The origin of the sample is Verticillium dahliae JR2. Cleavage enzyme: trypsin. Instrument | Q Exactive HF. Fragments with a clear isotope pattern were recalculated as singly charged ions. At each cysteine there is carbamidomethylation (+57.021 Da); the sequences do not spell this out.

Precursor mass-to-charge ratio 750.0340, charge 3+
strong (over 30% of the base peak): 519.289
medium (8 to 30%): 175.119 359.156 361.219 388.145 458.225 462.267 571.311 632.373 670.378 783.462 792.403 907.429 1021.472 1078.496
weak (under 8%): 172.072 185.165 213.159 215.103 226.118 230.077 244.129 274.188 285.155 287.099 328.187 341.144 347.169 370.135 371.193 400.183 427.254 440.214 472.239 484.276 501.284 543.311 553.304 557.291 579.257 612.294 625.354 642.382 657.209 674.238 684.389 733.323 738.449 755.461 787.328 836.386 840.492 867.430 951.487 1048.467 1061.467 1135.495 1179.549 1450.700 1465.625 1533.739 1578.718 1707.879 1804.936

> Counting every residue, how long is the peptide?
The peptide has 22 residues.

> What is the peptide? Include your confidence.
DKDVIVIGGGDTGNDCIGTSVR
Confidence: 0.99

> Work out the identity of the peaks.
172.072 (internal GN), 175.119 (y1), 185.165 (internal VI-CO), 213.159 (internal VI), 215.103 (internal DV), 226.118 (b2-H2O), 230.077 (internal ND), 244.129 (b2), 274.188 (y2), 285.155 (internal IGGG), 287.099 (internal GND), 328.187 (internal DVI), 341.144 (b3-H2O), 359.156 (b3), 361.219 (y3), 388.145 (internal DTGN), 427.254 (internal DVIV), 440.214 (b4-H2O), 458.225 (b4), 462.267 (y4), 519.289 (y5), 543.311 (a5), 553.304 (b5-H2O), 571.311 (b5), 632.373 (y6), 642.382 (a6), 670.378 (b6), 733.323 (y15^2), 783.462 (b7), 792.403 (y7), 907.429 (y8), 1021.472 (y9), 1061.467 (y10-NH3), 1078.496 (y10), 1179.549 (y11), 1465.625 (y15), 1578.718 (y16)

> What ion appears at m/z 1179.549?
Assignment for m/z 1179.549: y11, i.e. the last 11 residues (TGNDCIGTSVR), charge 1+.